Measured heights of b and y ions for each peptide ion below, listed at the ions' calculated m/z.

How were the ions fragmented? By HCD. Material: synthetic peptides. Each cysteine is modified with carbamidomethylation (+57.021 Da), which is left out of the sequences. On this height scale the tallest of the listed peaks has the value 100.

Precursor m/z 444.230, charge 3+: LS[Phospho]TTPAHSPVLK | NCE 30
424.753 ... 100 y8²⁺
848.499 ... 60 y8
147.113 ... 39 y1
543.350 ... 28 y5
456.318 ... 25 y4
680.409 ... 25 y6
260.197 ... 23 y2
475.277 ... 20 y9²⁺
340.708 ... 19 y6²⁺
751.446 ... 14 y7
376.227 ... 7 y7²⁺
281.090 ... 6 b2
949.547 ... 3 y9
228.663 ... 2 y4²⁺

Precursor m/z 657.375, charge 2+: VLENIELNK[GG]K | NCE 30
745.420 ... 100 y5
1101.590 ... 69 y8
213.160 ... 68 b2
972.547 ... 57 y7
616.378 ... 45 y4
858.504 ... 37 y6
503.294 ... 35 y3
456.245 ... 19 b4
389.251 ... 18 y2
342.202 ... 17 b3
607.841 ... 15 y9²⁺
551.299 ... 13 y8²⁺
569.329 ... 11 b5
147.113 ... 7 y1
1214.674 ... 7 y9
486.777 ... 4 y7²⁺
698.372 ... 4 b6
429.756 ... 3 y6²⁺
584.322 ... 1 b9²⁺
811.456 ... 1 b7
1167.637 ... 1 b9

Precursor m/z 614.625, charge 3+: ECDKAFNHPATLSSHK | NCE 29
420.732 ... 100 y8²⁺
840.457 ... 90 y8
147.113 ... 37 y1
1002.410 ... 36 b8
672.367 ... 33 y6
776.897 ... 27 y14²⁺
655.336 ... 26 y12²⁺
501.709 ... 23 b8²⁺
743.405 ... 20 y7
848.381 ... 18 b15²⁺
585.753 ... 15 b10²⁺
865.351 ... 15 b7
290.081 ... 14 b2
489.262 ... 14 y9²⁺
719.383 ... 14 y13²⁺
458.236 ... 11 y4
571.320 ... 11 y5
284.172 ... 10 y2
371.204 ... 10 y3
619.817 ... 10 y11²⁺
604.240 ... 8 b5
779.851 ... 8 b14²⁺

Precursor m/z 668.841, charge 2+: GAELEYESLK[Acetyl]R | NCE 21
837.446 ... 100 y6
966.489 ... 65 y7
674.383 ... 53 y5
545.341 ... 47 y4
500.235 ... 44 b5
258.108 ... 43 b3
371.193 ... 30 b4
663.298 ... 24 b6
1079.573 ... 23 y8
175.119 ... 20 y1
345.224 ... 20 y2
792.341 ... 18 b7
604.812 ... 16 y9²⁺
129.066 ... 15 b2
540.290 ... 15 y8²⁺
458.309 ... 13 y3
1162.563 ... 8 b10
879.373 ... 5 b8
992.457 ... 5 b9
419.227 ... 2 y6²⁺
483.748 ... 2 y7²⁺
1208.616 ... 2 y9
640.330 ... 1 y10²⁺

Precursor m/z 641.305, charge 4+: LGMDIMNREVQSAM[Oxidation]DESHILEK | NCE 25
817.043 ... 100 y21³⁺
678.319 ... 85 y17³⁺
754.356 ... 68 y19³⁺
798.036 ... 56 y20³⁺
716.014 ... 39 y18³⁺
171.113 ... 27 b2
147.113 ... 24 y1
417.180 ... 24 b4
855.457 ... 20 y7
634.639 ... 15 y16³⁺
702.327 ... 15 y12²⁺
559.263 ... 12 y9²⁺
806.036 ... 12 b21³⁺
970.484 ... 12 y8
276.155 ... 10 y2
302.153 ... 10 b3
596.625 ... 10 y15³⁺
726.414 ... 10 y6
816.383 ... 10 y14²⁺
389.239 ... 7 y3
530.749 ... 7 b9²⁺
594.782 ... 7 y10²⁺
638.298 ... 7 y11²⁺
951.455 ... 7 y16²⁺
1016.975 ... 7 y17²⁺
1117.519 ... 7 y9

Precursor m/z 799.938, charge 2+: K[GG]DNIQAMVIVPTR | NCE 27
373.219 ... 100 y3
1014.576 ... 78 y9
886.518 ... 52 y8
472.288 ... 42 y4
1226.656 ... 32 b10
815.481 ... 30 y7
1241.703 ... 27 y11
684.440 ... 23 y6
713.358 ... 16 b5
358.172 ... 15 b2
784.395 ... 14 b6
472.215 ... 12 b3
915.435 ... 11 b7
1356.730 ... 9 y12
175.119 ... 5 y1

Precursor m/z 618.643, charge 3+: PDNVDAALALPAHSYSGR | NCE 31
874.417 ... 100 y8
437.712 ... 66 y8²⁺
327.130 ... 39 b3
353.667 ... 24 y6²⁺
213.087 ... 23 b2
569.268 ... 21 y5
683.299 ... 17 b7
426.198 ... 15 b4
494.254 ... 15 y9²⁺
706.327 ... 15 y6
1058.538 ... 14 y10
714.865 ... 13 y14²⁺
541.225 ... 11 b5
796.384 ... 11 b8
867.421 ... 11 b9
987.501 ... 11 y9
777.364 ... 9 y7
657.352 ... 8 y13²⁺
586.315 ... 7 y11²⁺
621.833 ... 7 y12²⁺
482.236 ... 6 y4
529.773 ... 6 y10²⁺
612.262 ... 5 b6
878.934 ... 5 y17²⁺
1171.622 ... 5 y11
175.119 ... 4 y1
389.186 ... 4 y7²⁺
821.421 ... 4 y16²⁺
319.172 ... 3 y3
764.399 ... 3 y15²⁺
1242.659 ... 3 y12
980.505 ... 2 b10
232.140 ... 1 y2
1428.723 ... 1 y14

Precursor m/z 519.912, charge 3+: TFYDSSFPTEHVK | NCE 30
710.383 ... 100 y6
355.695 ... 41 y6²⁺
249.123 ... 22 b2
613.330 ... 16 y5
857.452 ... 14 y7
1031.516 ... 11 y9
147.113 ... 9 y1
383.240 ... 9 y3
655.307 ... 8 y11²⁺
944.484 ... 7 y8
512.283 ... 6 y4
516.261 ... 6 y9²⁺
1146.543 ... 6 y10
429.229 ... 5 y7²⁺
527.214 ... 5 b4
246.181 ... 3 y2
573.775 ... 3 y10²⁺
412.187 ... 2 b3
701.278 ... 2 b6

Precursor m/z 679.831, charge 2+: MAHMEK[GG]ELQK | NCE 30
578.793 ... 100 y8²⁺
340.144 ... 39 b3
1019.519 ... 34 y7
888.479 ... 25 y6
614.311 ... 21 y9²⁺
147.113 ... 14 y1
1084.491 ... 12 b8
759.436 ... 10 y5
388.255 ... 9 y3
471.184 ... 9 b4
275.171 ... 8 y2
600.227 ... 8 b5
971.407 ... 8 b7
1156.578 ... 7 y8
1212.550 ... 6 b9
517.298 ... 5 y4
542.749 ... 5 b8²⁺
606.779 ... 4 b9²⁺
842.365 ... 3 b6
1227.615 ... 3 y9

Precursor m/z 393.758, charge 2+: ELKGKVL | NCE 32
132.102 ... 100 y1
544.382 ... 66 y5
416.287 ... 35 y4
655.414 ... 28 b6
231.170 ... 23 y2
328.211 ... 17 b6²⁺
556.345 ... 17 b5
272.694 ... 16 y5²⁺
329.237 ... 15 y6²⁺
428.250 ... 12 b4
243.134 ... 11 b2
359.265 ... 6 y3
371.229 ... 3 b3

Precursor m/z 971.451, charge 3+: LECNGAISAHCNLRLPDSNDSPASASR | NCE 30
1078.001 ... 100 y20²⁺
1134.543 ... 45 y21²⁺
675.342 ... 44 y7
998.966 ... 33 y18²⁺
1198.572 ... 33 y23²⁺
991.444 ... 29 y10
930.437 ... 26 y17²⁺
1335.609 ... 23 y25²⁺
175.119 ... 22 y1
1034.485 ... 22 y19²⁺
1170.062 ... 21 y22²⁺
1255.594 ... 16 y24²⁺
243.134 ... 13 b2
1203.524 ... 13 y12
403.165 ... 12 b3
961.454 ... 11 b17²⁺
850.422 ... 10 y16²⁺
645.266 ... 9 b6
798.872 ... 8 b14²⁺
1119.505 ... 8 b20²⁺
790.369 ... 4 y8
855.414 ... 4 b15²⁺
736.858 ... 3 y14²⁺
758.350 ... 3 b7
793.400 ... 3 y15²⁺
904.412 ... 3 y9
262.151 ... 2 y2
602.265 ... 2 y12²⁺